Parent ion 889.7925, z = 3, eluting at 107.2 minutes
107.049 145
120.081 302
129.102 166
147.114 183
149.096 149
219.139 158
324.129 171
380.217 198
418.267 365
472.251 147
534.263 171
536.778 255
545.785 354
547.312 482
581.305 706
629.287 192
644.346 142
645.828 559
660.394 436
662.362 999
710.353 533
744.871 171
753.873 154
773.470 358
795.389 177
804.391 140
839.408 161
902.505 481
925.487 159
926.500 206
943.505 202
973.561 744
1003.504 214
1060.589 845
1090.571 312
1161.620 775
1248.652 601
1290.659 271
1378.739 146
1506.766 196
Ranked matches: {"KPIHADPPSFAEQ(+0.98)STSAEILETGIK": "95%"}
Mods: deamidation on Q13 | Formula: C118H187N29O41 | Calculated mass: 2666.3439 Da | Explained intensity: 91% | Bonds covered: 16 of 24 | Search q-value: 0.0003 | Taxon: Saccharomyces cerevisiae | Neutral mass: 2666.356 Da | Order taken from the database: K1-D6, P8-S9, T22-I24
Fragment ions:
107.049 145 ?
120.081 302 imm F
129.102 166 y1-H2O
147.114 183 y1
149.096 149 ?
219.139 158 ?
324.129 171 internal-HAD
380.217 198 b7 2+
418.267 365 y4
472.251 147 b9 2+
534.263 171 ?
536.778 255 b10-H2O 2+
545.785 354 b10 2+
547.312 482 y5
581.305 706 b11 2+
629.287 192 ?
644.346 142 b6-H2O
645.828 559 b12 2+
660.394 436 y6
662.362 999 b6
710.353 533 b13 2+
744.871 171 b14-H2O 2+
753.873 154 b14 2+
773.470 358 y7
795.389 177 b15-H2O 2+
804.391 140 b15 2+
839.408 161 b16-NH3 2+
902.505 481 y8
925.487 159 b9-H2O
926.500 206 ?
943.505 202 b9
973.561 744 y9
1003.504 214 y19 2+
1060.589 845 y10
1090.571 312 b10
1161.620 775 b11
1248.652 601 y12
1290.659 271 b12
1378.739 146 ?
1506.766 196 y14

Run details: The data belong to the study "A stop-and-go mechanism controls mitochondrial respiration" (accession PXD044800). Sample: Saccharomyces cerevisiae. Sample conditions: material: mitochondria. The protease here was trypsin. The data come from Orbitrap Exploris 480.